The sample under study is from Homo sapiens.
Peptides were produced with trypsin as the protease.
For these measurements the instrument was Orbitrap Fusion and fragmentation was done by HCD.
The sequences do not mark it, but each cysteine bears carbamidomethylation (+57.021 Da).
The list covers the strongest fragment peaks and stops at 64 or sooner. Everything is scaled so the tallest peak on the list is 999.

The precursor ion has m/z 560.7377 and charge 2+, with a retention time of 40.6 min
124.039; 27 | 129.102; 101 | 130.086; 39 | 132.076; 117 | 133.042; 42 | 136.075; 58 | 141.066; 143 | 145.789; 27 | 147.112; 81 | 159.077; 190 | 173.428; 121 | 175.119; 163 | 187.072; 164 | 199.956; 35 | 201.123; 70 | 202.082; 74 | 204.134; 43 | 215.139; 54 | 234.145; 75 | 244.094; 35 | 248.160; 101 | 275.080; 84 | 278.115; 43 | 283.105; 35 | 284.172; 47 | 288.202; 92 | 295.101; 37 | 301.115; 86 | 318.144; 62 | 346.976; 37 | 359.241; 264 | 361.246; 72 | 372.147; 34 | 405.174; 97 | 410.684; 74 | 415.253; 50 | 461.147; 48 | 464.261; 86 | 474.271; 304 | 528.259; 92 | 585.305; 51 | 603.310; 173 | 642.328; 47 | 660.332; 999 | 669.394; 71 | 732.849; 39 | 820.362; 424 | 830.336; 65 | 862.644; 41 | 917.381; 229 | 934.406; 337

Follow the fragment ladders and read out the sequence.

The neutral mass is 1119.461 Da for the 2+ precursor at m/z 560.7377.

y ions: C-terminus first, starting mass water plus a proton (19.018):
y1 175.119: +156.101 = R
y2 288.202: +113.083 = L/I
y3 359.241: +71.039 = A
y4 474.271: +115.030 = D
y5 603.310: +129.039 = E
y6 660.332: +57.022 = G
y7 820.362: +160.030 = C(+57.02)
y8 934.406: +114.044 = N
The gap from the last y ion to the whole peptide (MH+) is 186.06, which corresponds to a gap (could be W, or A + D, or E + G, in either order)

Starting from a proton (1.007), the b series reads from the N-terminus:
b? 187.072: +186.065 = a gap (could be W, or A + D, or E + G, in either order)
b? 301.115: +114.043 = N
b? 461.147: +160.032 = C(+57.02)

From these steps alone: {186.065}NCGEDALR. L is written for L/I.

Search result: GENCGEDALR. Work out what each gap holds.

186.065: GE, 186.064 by calculation
Peptide mass: 1119.461 Da (calculated).

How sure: confident, 99%
Ion assignments:
- Imm-C(cam), 133.042
- a2, 159.077
- y1, 175.119
- b2, 187.072
- EN internal, 244.094
- NC internal, 275.080
- b3-H2O, 283.105
- y2, 288.202
- b3, 301.115
- y3, 359.241
- y7 2+, 410.684
- b4, 461.147
- y4, 474.271
- y5-H2O, 585.305
- y5, 603.310
- y6, 660.332
- y7, 820.362
- y8-NH3, 917.381
- y8, 934.406